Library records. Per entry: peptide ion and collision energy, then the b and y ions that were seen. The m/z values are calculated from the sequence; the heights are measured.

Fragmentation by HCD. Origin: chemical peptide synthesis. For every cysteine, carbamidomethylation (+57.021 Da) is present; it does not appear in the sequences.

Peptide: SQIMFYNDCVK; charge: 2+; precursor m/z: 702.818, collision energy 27
147.113 5 y1+
216.098 100 b2+
329.182 40 b3+
406.212 5 y3+
460.222 5 b4+
521.239 4 y4+
595.273 3 y9++
607.291 3 b5+
635.282 12 y5+
798.345 33 y6+
945.413 56 y7+
1076.454 69 y8+
1189.538 44 y9+

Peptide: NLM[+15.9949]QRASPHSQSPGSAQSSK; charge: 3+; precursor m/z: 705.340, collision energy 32
234.145 38 y2+
321.177 39 y3+
526.259 57 b9++
569.775 55 b10++
633.804 37 b11++
677.320 81 b12++
761.379 100 y8+
817.398 43 b7+
848.411 62 y9+
1051.510 24 b9+
1063.501 32 y11+

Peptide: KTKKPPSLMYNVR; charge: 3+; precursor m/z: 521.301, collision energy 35
175.119 48 y1+
230.150 22 b2+
274.187 5 y2+
292.200 4 b5++
340.726 2 b6++
341.671 2 y5++
358.245 10 b3+
384.242 3 b7++
388.230 15 y3+
440.784 7 b8++
486.340 5 b4+
490.255 13 y8++
506.305 5 b9++
538.781 100 y9++
551.294 64 y4+
583.393 1 b5+
602.829 15 y10++
644.858 2 b11++
666.876 10 y11++
682.334 60 y5+
717.400 24 y12++
795.418 20 y6+
880.561 3 b8+
882.450 21 y7+
979.503 22 y8+
1076.556 45 y9+
1204.651 3 y10+

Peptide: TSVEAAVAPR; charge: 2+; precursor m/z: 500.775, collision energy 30
175.119 9 y1+
189.087 26 b2+
272.172 10 y2+
288.155 7 b3+
343.209 27 y3+
406.735 2 y8++
417.198 6 b4+
442.277 30 y4+
488.235 1 b5+
513.314 51 y5+
559.272 1 b6+
584.352 85 y6+
713.394 100 y7+
812.462 38 y8+
899.495 7 y9+

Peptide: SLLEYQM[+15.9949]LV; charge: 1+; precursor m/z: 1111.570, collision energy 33
201.123 100 b2+
231.170 29 y2+
314.207 91 b3+
378.206 40 y3+
443.250 74 b4+
606.313 34 b5+

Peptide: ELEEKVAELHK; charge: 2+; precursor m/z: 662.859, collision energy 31
147.113 52 y1+
243.134 62 b2+
284.172 84 y2+
372.177 32 b3+
397.256 46 y3+
412.753 9 y7++
477.274 15 y8++
501.219 14 b4+
526.298 24 y4+
541.796 26 y9++
589.806 41 b10++
597.336 85 y5+
598.338 67 y10++
629.314 9 b5+
696.404 100 y6+
728.383 29 b6+
799.420 19 b7+
824.499 64 y7+
928.462 21 b8+
953.541 49 y8+
1041.546 31 b9+
1082.584 42 y9+
1178.605 17 b10+

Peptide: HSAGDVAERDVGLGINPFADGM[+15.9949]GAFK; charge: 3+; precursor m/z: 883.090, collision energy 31
147.113 20 y1+
225.098 100 b2+
294.181 35 y2+
296.135 11 b3+
353.157 3 b4+
365.218 8 y3+
422.240 22 y4+
462.220 5 b9++
468.184 19 b5+
519.734 13 b10++
528.745 24 y10++
567.252 7 b6+
569.268 11 b11++
569.275 11 y5+
585.766 7 y11++
597.779 12 b12++
626.297 32 y6+
654.321 15 b13++
682.831 61 b14++
739.373 29 b15++
741.324 14 y7+
796.395 74 b16++
812.361 26 y8+
844.921 8 b17++
918.455 15 b18++
953.974 8 b19++
959.429 9 y9+
1011.487 11 b20++
1041.010 6 y20++
1056.482 40 y10+
1090.544 7 y21++
1170.525 16 y11+
1176.568 13 y23++
1212.087 26 y24++
1255.603 22 y25++
1477.739 10 b15+
1591.782 7 b16+

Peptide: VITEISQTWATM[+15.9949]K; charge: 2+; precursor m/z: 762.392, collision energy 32
147.113 10 y1+
213.160 83 b2+
294.148 26 y2+
314.207 30 b3+
395.196 49 y3+
443.250 42 b4+
466.233 39 y4+
541.271 8 y9++
556.334 4 b5+
652.312 38 y5+
753.360 37 y6+
881.419 15 y7+
968.451 100 y8+
1081.535 43 y9+
1210.577 17 y10+
1311.625 50 y11+